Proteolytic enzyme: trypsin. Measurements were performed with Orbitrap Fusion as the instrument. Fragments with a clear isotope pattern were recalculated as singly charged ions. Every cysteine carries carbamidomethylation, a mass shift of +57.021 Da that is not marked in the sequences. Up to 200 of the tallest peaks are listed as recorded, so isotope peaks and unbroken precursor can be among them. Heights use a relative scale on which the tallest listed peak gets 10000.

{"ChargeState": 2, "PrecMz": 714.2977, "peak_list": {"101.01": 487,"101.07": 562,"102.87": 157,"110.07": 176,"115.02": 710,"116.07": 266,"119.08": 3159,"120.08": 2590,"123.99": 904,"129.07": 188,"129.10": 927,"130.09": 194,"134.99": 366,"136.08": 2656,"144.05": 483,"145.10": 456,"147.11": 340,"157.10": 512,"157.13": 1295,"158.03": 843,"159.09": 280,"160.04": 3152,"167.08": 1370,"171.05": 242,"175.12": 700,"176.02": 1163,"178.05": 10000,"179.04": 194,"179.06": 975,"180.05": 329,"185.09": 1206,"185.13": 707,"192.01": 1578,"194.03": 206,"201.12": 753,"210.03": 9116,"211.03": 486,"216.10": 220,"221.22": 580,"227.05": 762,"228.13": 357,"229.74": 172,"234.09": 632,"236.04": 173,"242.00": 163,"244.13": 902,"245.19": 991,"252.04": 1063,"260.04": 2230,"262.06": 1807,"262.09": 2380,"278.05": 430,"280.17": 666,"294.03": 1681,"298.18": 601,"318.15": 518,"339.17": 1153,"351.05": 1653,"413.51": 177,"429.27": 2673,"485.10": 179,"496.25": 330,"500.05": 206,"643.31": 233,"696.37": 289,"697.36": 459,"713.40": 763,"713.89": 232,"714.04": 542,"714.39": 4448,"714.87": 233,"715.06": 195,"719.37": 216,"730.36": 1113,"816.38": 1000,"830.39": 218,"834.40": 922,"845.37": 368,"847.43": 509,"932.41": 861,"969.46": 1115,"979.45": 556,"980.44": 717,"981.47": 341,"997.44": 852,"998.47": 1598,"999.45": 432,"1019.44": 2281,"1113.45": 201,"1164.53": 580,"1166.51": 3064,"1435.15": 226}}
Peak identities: 175.12 is y1; 496.25 is y4; 643.31 is y5; 730.36 is y6; 845.37 is y7; 932.41 is y8; 1019.44 is y9; 1166.51 is y10; 262.09 is b2; 234.09 is a2; 120.08 is F immonium; 136.08 is Y immonium
Proposed peptide: TCFSSDSFSAYR (prob. 0.99)
Elemental formula: C61H86N16O22S; Calculated monoisotopic mass: 1426.5823 Da; Error: -1.0 ppm; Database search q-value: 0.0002; Precursor neutral mass: 1426.581 Da; Residues whose order the peaks leave open: T1-C2, S9-Y11